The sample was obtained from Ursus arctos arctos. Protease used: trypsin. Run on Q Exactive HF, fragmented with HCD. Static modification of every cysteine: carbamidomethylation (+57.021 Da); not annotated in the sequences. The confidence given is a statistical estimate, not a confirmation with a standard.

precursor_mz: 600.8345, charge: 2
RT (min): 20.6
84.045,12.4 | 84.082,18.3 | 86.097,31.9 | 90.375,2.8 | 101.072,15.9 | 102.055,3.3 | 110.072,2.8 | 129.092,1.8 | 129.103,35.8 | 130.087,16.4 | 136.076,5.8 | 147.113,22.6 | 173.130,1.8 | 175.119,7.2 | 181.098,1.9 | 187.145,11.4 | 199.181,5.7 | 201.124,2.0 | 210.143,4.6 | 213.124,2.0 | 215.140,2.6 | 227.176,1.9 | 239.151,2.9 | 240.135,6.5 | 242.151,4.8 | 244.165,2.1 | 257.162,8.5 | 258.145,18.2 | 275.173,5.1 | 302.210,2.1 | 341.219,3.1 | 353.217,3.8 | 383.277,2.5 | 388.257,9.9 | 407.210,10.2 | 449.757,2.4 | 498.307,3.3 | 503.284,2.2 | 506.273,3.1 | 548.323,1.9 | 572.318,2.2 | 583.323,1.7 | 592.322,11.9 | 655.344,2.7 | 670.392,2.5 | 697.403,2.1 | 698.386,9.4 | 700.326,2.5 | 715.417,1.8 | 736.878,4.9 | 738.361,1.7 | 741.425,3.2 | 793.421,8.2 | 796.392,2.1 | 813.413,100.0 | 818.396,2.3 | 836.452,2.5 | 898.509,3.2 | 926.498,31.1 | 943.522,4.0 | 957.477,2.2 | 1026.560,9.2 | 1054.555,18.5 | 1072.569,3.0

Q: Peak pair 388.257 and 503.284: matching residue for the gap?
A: Subtraction gives 115.027, which matches the residue mass of aspartate (D) (115.027).

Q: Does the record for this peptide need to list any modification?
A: Negative.

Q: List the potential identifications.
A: LLRDAEDLQK - 0.99

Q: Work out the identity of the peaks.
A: {"b7": 813.413, "y1-H2O": 129.103, "L/I immonium": 86.097, "b8": 926.498, "y1": 147.113, "b9": 1054.555, "K-NH3 immonium": 84.082, "y2-NH3": 258.145, "y1-NH3": 130.087, "Q immonium": 101.072, "E-H2O immonium": 84.045, "precursor-NH3++": 592.322, "b7++": 407.210, "y3": 388.257, "b6": 698.386, "a9": 1026.560, "y2-H2O": 257.162, "a2": 199.181, "y2": 275.173, "internal LQ": 242.151, "E immonium": 102.055, "b4": 498.307, "a8": 898.509, "a6": 670.392, "b3": 383.277, "y7": 818.396, "y4": 503.284, "b7-NH3": 796.392, "b2": 227.176}

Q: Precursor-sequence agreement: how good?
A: Computed m/z 600.8328, giving +2.9 ppm error.